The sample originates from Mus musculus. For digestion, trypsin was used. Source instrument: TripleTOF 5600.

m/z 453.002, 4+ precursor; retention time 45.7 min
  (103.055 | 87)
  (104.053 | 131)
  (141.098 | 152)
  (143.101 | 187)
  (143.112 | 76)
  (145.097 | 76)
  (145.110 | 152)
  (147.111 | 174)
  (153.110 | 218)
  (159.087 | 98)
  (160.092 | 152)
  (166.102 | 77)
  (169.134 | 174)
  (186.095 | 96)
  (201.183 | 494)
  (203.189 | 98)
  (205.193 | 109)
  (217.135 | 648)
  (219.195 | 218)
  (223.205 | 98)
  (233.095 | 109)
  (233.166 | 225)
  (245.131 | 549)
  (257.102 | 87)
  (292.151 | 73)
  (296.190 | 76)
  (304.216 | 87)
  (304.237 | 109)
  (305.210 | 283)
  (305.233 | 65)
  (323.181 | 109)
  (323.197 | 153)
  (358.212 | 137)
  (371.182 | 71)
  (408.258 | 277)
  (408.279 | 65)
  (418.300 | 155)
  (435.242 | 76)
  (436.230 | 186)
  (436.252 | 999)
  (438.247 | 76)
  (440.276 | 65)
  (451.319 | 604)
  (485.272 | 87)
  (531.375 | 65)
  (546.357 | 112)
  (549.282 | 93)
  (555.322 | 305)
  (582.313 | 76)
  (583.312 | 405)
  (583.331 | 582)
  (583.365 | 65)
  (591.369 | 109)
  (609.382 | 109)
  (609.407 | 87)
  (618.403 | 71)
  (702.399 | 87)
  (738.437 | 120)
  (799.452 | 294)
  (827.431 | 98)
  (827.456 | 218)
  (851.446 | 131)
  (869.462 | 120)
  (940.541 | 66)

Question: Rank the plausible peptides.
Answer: {"(itraq8)-MFPFIMEGTK(itraq8)": "high"}

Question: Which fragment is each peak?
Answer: 104.053: imm M, 296.190: y3-H2O^2+, 358.212: internal-PFI, 408.258: a1, 435.242: y5^2+, 436.252: b1, 451.319: y1, 555.322: a2, 583.331: b2, 591.369: y3-H2O, 609.382: y3, 738.437: y4, 799.452: a4, 827.431: b4, 851.446: y5-H2O, 869.462: y5, 940.541: b5

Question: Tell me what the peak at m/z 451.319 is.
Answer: The ion at m/z 451.319 is y1, corresponding to the last residue (K), charge 1+.

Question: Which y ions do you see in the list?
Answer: y1, y3, y4 and y5.

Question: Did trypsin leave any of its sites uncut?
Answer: The peptide contains none.